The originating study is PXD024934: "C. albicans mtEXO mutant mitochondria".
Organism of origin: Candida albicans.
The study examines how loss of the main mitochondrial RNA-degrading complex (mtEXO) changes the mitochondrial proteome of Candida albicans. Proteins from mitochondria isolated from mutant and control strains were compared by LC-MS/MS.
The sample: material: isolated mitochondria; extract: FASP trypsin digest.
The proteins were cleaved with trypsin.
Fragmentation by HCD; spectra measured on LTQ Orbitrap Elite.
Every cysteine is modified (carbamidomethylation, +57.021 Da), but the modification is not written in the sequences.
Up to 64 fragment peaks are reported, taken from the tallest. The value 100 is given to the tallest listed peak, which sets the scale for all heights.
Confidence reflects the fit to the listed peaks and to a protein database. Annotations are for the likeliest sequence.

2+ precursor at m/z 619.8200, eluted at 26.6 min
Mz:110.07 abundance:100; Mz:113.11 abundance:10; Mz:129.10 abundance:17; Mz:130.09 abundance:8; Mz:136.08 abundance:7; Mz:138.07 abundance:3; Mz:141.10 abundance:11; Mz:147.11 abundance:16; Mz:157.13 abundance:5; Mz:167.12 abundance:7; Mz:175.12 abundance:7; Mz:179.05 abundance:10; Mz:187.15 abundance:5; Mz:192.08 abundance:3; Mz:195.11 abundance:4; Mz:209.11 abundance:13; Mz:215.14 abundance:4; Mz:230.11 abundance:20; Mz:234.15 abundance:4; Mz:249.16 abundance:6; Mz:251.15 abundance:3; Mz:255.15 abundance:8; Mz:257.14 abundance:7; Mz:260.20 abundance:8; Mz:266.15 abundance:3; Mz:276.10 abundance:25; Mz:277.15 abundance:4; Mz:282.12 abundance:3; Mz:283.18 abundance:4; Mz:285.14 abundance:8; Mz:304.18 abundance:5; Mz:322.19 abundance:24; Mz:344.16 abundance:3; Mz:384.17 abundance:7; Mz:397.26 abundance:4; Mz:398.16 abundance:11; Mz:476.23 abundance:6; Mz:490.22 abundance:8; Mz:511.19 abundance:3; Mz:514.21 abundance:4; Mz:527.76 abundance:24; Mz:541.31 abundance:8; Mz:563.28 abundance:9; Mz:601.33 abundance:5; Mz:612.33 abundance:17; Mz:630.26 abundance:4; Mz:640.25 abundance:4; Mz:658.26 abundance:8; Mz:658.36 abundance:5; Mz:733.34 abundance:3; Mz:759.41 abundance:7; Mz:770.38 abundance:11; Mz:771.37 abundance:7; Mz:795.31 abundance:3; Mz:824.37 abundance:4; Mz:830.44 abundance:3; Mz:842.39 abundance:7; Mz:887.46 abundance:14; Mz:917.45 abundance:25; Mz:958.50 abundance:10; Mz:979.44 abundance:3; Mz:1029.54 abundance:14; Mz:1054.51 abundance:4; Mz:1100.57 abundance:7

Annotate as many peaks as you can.
y1 147.11
y2 260.20
y3 397.26
y5 541.31
y7 770.38
y8 917.45
y9 1054.51
y9^2 527.76
y10^2 563.28
b3 322.19
b8 842.39
b9 979.44
b9^2 490.22
y1-H2O 129.10
y1-NH3 130.09
b2-H2O 167.12
b3-H2O 304.18
b8-H2O 824.37
a2 157.13
int AH 209.11
int HI 251.15
int HF-CO 257.14
int GSH 282.12
int HF 285.14
int HFND 514.21
imm H 110.07

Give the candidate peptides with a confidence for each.
IAHFNDGSHIK
How sure: confident, 99%
Competing matches: none in contention

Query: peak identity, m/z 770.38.
The ion at m/z 770.38 is y7, corresponding to the last 7 residues (NDGSHIK), charge 1+.